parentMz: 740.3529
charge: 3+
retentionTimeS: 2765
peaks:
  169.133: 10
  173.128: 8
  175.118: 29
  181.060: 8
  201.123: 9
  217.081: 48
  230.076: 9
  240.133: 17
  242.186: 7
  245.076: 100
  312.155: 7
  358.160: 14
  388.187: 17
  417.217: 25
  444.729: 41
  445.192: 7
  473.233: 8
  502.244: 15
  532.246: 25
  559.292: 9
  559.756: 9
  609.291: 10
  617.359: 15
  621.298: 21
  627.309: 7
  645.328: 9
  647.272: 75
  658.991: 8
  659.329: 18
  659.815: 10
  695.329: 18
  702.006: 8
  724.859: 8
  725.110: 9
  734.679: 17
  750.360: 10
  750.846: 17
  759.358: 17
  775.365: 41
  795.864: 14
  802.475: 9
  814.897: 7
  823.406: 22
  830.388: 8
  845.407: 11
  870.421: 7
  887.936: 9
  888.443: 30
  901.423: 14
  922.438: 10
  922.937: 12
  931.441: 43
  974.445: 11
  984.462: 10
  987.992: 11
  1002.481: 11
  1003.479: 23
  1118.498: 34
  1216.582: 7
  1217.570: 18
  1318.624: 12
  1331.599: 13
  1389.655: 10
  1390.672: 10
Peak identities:
175.118 → y1
417.217 → y3
532.246 → y4
647.272 → y5
775.365 → y6
388.187 → y6^2
888.443 → y7
444.729 → y7^2
1003.479 → y8
502.244 → y8^2
1118.498 → y9
559.756 → y9^2
1217.570 → y10
609.291 → y10^2
1318.624 → y11
659.815 → y11^2
1389.655 → y12
695.329 → y12^2
759.358 → y13^2
823.406 → y14^2
887.936 → y15^2
931.441 → y16^2
621.298 → y16^3
987.992 → y17^2
658.991 → y17^3
702.006 → y18^3
245.076 → b2
358.160 → b3
445.192 → b4
830.388 → b7
901.423 → b8
1002.481 → b9
1216.582 → b11
1331.599 → b12
750.360 → y13-H2O^2
750.846 → y13-NH3^2
814.897 → y14-NH3^2
922.438 → y16-H2O^2
922.937 → y16-NH3^2
984.462 → b9-H2O
217.081 → a2
734.679 → prec-NH3^3
173.128 → IS-CO internal
201.123 → IS internal
230.076 → DN internal
242.186 → LK internal
473.233 → SEKQ internal
659.329 → y17^3+i
Possible identities:
1) DEISEKQATVDN[+0.9840]LKDDNQR: confident
Mods: deamidation on N12 | Error: +0.9 ppm | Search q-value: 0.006

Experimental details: The study covers Homo sapiens and Doryteuthis pealeii. Protease for the digest: trypsin. Acquisition: HCD on Orbitrap Exploris 480.